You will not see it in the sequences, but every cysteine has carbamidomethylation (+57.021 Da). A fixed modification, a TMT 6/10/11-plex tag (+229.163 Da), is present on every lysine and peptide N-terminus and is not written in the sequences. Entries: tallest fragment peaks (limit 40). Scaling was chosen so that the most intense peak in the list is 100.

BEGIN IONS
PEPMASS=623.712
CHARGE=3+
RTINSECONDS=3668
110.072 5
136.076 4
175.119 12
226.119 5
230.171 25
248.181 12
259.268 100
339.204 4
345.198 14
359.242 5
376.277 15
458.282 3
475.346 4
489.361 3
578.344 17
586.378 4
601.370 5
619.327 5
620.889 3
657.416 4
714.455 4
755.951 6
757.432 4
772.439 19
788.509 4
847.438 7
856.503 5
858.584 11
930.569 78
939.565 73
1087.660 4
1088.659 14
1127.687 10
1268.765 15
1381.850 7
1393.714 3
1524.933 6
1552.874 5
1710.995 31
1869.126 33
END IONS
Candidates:
1) DLKDPQIIEIAR 99%
Modifications: only the fixed ones | Elemental formula: C78[13C]8H147N19[15N]2O24 | Theoretical neutral mass: 1868.1137 Da | Taxon: Bacillus subtilis | Observed mass: 1868.114 Da
Fragment assignments:
ion	m/z
b4	930.569
y8	939.565
precursor	1869.126
whole tag	230.171
b6++	578.344
b7	1268.765
b1	345.198
y1	175.119
b8	1381.850
y11	1524.933
b9++	755.951
y5	601.370
y3	359.242
int. PQ	226.119
int. PQI	339.204
int. LKD	586.378
y6	714.455
b2	458.282

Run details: organism=Bacillus subtilis PY79. Spores lysed in 8 M urea, reduced with TCEP, alkylated with chloroacetamide, digested with LysC and trypsin, C18 desalted, TMT10plex labelled, high-pH reversed-phase fractionated into 8 fractions; nano-UPLC C18 with Orbitrap Fusion Lumos HCD data-dependent acquisition. The proteins underwent trypsin digestion.